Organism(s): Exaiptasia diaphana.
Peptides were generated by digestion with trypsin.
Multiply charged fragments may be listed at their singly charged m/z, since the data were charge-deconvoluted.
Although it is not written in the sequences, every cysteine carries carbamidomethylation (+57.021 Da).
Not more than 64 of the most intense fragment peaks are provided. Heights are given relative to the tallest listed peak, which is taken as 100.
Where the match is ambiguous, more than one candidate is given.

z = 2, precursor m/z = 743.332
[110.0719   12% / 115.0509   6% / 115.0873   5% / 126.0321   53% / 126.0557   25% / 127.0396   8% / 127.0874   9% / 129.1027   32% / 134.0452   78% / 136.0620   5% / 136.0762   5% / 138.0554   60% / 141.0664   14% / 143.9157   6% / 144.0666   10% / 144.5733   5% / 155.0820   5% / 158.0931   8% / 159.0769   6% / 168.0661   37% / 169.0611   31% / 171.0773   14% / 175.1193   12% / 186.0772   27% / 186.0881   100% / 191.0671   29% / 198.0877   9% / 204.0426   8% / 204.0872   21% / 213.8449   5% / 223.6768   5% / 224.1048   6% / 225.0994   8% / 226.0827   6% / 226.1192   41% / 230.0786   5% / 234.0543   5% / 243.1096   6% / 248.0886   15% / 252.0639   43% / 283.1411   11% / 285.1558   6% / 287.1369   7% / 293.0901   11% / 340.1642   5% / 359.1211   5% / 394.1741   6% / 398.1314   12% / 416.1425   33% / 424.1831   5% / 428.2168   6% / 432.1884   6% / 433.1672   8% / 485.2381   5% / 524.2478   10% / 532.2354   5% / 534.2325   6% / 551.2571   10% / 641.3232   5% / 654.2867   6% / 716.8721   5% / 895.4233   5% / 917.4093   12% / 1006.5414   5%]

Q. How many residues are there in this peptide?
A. 17 residues long.

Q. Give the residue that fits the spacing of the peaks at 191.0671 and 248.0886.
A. The step is 57.0215; glycine (G) has residue mass 57.0215 and matches it.

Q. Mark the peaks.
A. 134.0452 (y1), 158.0931 (a2), 169.0611 (b2-NH3), 186.0881 (b2), 191.0671 (y2), 230.0786 (y3-H2O), 243.1096 (int GQG), 248.0886 (y3), 283.1411 (int GPQ), 285.1558 (int VGQ), 287.1369 (b3), 340.1642 (int GPQG), 359.1211 (y4-NH3), 416.1425 (y5-NH3), 424.1831 (b5-NH3), 428.2168 (int PSGSV), 433.1672 (y5), 485.2381 (int PSGSVG), 524.2478 (int PQGPSG), 532.2354 (y6), 551.2571 (b6-H2O), 917.4093 (y11)

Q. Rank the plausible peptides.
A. GQTGPQGPSGSVGQGGD (confidence 99%)

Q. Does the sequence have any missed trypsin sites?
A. It has none.

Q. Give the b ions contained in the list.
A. b2 and b3.

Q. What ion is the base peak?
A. m/z 186.0881 = b2; the first 2 residues (GQ), charge 1+.

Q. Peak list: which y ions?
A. y1, y2, y3, y5, y6 and y11.